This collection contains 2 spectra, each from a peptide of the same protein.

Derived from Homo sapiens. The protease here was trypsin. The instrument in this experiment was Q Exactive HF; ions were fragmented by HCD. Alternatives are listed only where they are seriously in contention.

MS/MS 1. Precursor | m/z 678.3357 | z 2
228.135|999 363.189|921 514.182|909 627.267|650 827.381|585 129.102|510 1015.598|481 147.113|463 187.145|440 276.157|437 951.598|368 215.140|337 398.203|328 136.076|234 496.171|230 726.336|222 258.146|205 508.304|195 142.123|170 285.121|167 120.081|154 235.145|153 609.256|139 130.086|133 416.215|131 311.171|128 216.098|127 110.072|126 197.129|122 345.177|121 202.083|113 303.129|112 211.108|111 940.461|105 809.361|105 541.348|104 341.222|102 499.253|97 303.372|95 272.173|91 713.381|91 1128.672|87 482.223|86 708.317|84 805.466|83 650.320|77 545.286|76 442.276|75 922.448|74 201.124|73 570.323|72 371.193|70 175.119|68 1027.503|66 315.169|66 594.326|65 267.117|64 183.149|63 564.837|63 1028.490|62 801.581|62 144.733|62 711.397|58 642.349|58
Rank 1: ITNSLTVLC[Trioxidation]SEK
P(correct): 90%
Labelled peaks:
228.135|999 [?] 363.189|921 [y3] 514.182|909 [y4] 627.267|650 [y5] 827.381|585 [y7] 129.102|510 [y1-H2O] 1015.598|481 [?] 147.113|463 [y1] 187.145|440 [a2] 276.157|437 [y2] 951.598|368 [?] 215.140|337 [b2] 398.203|328 [b4-H2O] 136.076|234 [?] 496.171|230 [y4-H2O] 726.336|222 [y6] 258.146|205 [y2-H2O] 508.304|195 [?] 142.123|170 [?] 285.121|167 [TNS-H2O internal] 120.081|154 [?] 235.145|153 [?] 609.256|139 [y5-H2O] 130.086|133 [y1-NH3] 416.215|131 [b4] 311.171|128 [b3-H2O] 216.098|127 [TN internal] 110.072|126 [?] 197.129|122 [b2-H2O] 345.177|121 [y3-H2O] 202.083|113 [NS internal] 303.129|112 [TNS internal] 211.108|111 [?] 940.461|105 [y8] 809.361|105 [?] 541.348|104 [?] 341.222|102 [?] 499.253|97 [?] 303.372|95 [?] 272.173|91 [?] 713.381|91 [?] 1128.672|87 [?] 482.223|86 [?] 708.317|84 [y6-H2O] 805.466|83 [?] 650.320|77 [?] 545.286|76 [?] 442.276|75 [?] 922.448|74 [y8-H2O] 201.124|73 [SL internal] 570.323|72 [?] 371.193|70 [?] 175.119|68 [?] 1027.503|66 [y9] 315.169|66 [NSL internal] 594.326|65 [?] 267.117|64 [?] 183.149|63 [?] 564.837|63 [?] 1028.490|62 [?] 801.581|62 [?] 144.733|62 [?] 711.397|58 [b7-H2O] 642.349|58 [?]

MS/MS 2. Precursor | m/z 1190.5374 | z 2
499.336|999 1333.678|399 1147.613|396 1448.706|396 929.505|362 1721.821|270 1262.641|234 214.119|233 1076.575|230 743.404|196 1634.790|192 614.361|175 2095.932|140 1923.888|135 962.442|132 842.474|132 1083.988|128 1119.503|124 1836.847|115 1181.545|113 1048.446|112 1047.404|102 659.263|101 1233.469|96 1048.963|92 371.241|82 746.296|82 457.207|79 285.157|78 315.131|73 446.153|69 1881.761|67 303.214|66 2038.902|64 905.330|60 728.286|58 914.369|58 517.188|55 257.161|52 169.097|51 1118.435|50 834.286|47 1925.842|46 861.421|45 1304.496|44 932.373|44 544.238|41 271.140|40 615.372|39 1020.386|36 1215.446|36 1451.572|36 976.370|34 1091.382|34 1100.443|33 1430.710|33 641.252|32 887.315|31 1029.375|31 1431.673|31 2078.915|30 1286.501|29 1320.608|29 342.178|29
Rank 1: AAAAGDSDSWDADAFSVEDPVRK
P(correct): 99%
Labelled peaks:
499.336|999 [y4] 1333.678|399 [y12] 1147.613|396 [y10] 1448.706|396 [y13] 929.505|362 [y8] 1721.821|270 [y15] 1262.641|234 [y11] 214.119|233 [b3] 1076.575|230 [y9] 743.404|196 [y6] 1634.790|192 [y14] 614.361|175 [y5] 2095.932|140 [y19] 1923.888|135 [y17] 962.442|132 [y17++] 842.474|132 [y7] 1083.988|128 [y20++] 1119.503|124 [y21++] 1836.847|115 [y16] 1181.545|113 [p-H2O++] 1048.446|112 [?] 1047.404|102 [b11] 659.263|101 [b8] 1233.469|96 [b13] 1048.963|92 [?] 371.241|82 [?] 746.296|82 [b9] 457.207|79 [b6] 285.157|78 [b4] 315.131|73 [AAGD internal] 446.153|69 [?] 1881.761|67 [b19] 303.214|66 [y2] 2038.902|64 [y18] 905.330|60 [?] 728.286|58 [b9-H2O] 914.369|58 [b10-H2O] 517.188|55 [?] 257.161|52 [a4] 169.097|51 [?] 1118.435|50 [b12] 834.286|47 [?] 1925.842|46 [?] 861.421|45 [?] 1304.496|44 [b14] 932.373|44 [b10] 544.238|41 [b7] 271.140|40 [AAAG internal] 615.372|39 [?] 1020.386|36 [?] 1215.446|36 [b13-H2O] 1451.572|36 [b15] 976.370|34 [?] 1091.382|34 [?] 1100.443|33 [?] 1430.710|33 [?] 641.252|32 [b8-H2O] 887.315|31 [?] 1029.375|31 [?] 1431.673|31 [y13-NH3] 2078.915|30 [y19-NH3] 1286.501|29 [b14-H2O] 1320.608|29 [?] 342.178|29 [b5]

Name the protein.
Eukaryotic translation initiation factor 3 subunit J (EIF3J, O75822).

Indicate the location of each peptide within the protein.
AAAAGDSDSWDADAFSVEDPVRK (5-27), ITNSLTVLCSEK (199-210).

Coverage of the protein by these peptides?
Of 258 residues, they cover 35 (14%).